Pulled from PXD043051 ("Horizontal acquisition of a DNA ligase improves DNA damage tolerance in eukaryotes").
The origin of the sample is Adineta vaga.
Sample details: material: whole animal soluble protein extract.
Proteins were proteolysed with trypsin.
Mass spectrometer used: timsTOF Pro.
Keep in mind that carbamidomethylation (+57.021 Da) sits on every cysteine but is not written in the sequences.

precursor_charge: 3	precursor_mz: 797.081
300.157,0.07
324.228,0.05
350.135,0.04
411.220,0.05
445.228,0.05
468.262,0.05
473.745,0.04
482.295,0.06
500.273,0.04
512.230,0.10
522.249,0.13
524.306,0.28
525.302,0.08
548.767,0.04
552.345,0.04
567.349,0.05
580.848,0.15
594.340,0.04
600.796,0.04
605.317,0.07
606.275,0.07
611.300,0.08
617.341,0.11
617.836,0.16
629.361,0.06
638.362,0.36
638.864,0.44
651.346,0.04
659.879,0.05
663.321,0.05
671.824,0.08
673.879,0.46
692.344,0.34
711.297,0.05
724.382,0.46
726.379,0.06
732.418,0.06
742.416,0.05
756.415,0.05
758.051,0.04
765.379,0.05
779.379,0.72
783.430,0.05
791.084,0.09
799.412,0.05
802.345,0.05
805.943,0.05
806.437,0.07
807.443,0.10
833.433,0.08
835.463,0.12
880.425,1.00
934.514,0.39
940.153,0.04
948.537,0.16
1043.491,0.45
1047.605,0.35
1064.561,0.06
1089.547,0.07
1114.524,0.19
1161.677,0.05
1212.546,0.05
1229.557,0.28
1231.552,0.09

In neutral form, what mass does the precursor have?
(m/z − 1.00728) × 3 = 2388.221 Da.

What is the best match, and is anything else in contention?
VLTCHIPLLIDAYTSSSEELK (prob. 0.99)

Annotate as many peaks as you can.
ion	m/z
y5	605.317
y6 +S	692.344
y7 +S	779.379
y8 +T	880.425
y9 +Y	1043.491
y9²⁺	522.249
y10 +A	1114.524
y11 +D	1229.557
y12²⁺ +I	671.824
y15²⁺ +PLL	833.433
b5	611.300
b6 +I	724.382
b7²⁺ +P	411.220
b8 +L	934.514
b9 +L	1047.605
b9²⁺	524.306
b10²⁺ +I	580.848
b11²⁺ +D	638.362
b12²⁺ +A	673.879
b14²⁺ +YT	805.943
y4-H2O	500.273
y10-H2O²⁺	548.767
y11-H2O²⁺	606.275
b11-H2O²⁺	629.361
p-H2O³⁺	791.084
internal IDA	300.157
internal IPL	324.228
internal DAY	350.135
internal LTCH	512.230
b11²⁺ iso1	638.864